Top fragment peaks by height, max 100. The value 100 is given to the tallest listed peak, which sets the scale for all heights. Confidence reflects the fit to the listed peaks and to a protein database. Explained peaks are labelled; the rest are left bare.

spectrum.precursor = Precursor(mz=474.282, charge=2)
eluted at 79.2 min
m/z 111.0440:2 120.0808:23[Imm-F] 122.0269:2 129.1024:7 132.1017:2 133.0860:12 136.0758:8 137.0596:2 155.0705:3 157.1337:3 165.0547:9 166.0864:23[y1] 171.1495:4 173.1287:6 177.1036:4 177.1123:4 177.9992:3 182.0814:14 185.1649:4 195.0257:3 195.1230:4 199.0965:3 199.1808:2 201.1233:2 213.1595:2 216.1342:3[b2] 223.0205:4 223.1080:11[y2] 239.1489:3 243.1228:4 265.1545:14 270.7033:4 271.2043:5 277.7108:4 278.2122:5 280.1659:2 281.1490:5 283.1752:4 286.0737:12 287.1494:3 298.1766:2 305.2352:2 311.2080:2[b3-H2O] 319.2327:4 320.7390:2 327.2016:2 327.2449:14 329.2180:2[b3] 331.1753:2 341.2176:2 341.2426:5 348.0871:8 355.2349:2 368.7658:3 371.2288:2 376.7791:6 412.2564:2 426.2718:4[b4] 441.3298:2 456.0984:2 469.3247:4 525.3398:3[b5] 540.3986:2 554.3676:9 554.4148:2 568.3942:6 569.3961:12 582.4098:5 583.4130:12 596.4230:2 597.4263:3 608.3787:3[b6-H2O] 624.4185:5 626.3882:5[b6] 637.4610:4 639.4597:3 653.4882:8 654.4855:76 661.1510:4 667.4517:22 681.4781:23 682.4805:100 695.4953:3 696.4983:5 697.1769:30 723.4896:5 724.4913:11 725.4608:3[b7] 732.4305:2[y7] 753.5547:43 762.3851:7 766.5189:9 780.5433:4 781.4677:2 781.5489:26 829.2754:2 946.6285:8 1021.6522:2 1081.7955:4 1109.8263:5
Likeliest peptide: SKLPVTVGF, 0.90
PTMs: none; Elemental formula: C45H74N10O12; Theoretical neutral mass: 946.5488 Da; Intensity explained: 11%; Cleavages seen: 7 of 8; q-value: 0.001; Protein's organism: Homo sapiens; Observed mass: 946.549 Da
Looks chimeric with: RKAILVVF (2+, m/z 473.32): y2 265.1545, b4 469.3247, b5 582.4098, b6 681.4781, b7 780.5433

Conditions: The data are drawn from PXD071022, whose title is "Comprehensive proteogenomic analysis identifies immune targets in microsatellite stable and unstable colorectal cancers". Species sampled: Homo sapiens. Experimental condition: material: primary tumor tissue (colon); clinical group: colorectal adenocarcinoma; extract: HLA class I peptides (W6/32 immunoprecipitation). Data were acquired on peptides that had not been treated with a protease. Spectra were acquired on Orbitrap Ascend.